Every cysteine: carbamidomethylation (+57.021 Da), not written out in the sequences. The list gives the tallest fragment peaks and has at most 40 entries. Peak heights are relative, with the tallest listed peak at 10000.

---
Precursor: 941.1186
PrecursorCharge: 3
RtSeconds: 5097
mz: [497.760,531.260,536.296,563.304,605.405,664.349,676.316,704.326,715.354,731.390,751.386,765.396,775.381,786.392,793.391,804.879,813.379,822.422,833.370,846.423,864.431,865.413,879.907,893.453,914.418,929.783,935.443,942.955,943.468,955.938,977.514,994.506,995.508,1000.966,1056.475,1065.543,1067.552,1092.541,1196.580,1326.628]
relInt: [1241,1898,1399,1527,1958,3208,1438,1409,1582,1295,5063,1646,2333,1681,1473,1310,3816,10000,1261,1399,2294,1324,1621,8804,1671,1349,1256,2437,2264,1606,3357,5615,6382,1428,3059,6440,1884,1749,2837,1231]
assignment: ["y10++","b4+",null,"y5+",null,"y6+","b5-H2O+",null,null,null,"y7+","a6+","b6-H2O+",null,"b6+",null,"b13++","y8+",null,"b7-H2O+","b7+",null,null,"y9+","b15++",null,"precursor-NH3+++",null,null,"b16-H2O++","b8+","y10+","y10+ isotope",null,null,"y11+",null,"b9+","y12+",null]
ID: EKLCYVALDFEQEMATAASTSSLEK
Probability correct: 0.99
Chemical formula: C121H193N29O44S2; Theoretical neutral mass: 2820.3198 Da; Precursor error: +5.0 ppm; Share of listed intensity explained: 73%; Backbone bonds with an ion: 13 of 24; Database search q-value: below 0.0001; Order taken from the database: E1-C4, Y5-V6, F10-E13, S21-K25

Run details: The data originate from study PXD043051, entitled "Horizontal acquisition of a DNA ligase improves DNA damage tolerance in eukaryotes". Material from Adineta vaga was analysed. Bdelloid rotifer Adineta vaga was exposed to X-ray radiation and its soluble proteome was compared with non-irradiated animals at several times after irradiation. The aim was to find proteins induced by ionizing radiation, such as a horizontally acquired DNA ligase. Soluble protein extraction by Dounce lysis, dialysis, FASP tryptic digestion, nanoUHPLC (C18 25 cm) on timsTOF Pro (Bruker) nanoLC-MS/MS. Sample details: material: whole animal soluble protein extract. Digestion was done with trypsin. Acquisition was done on timsTOF Pro.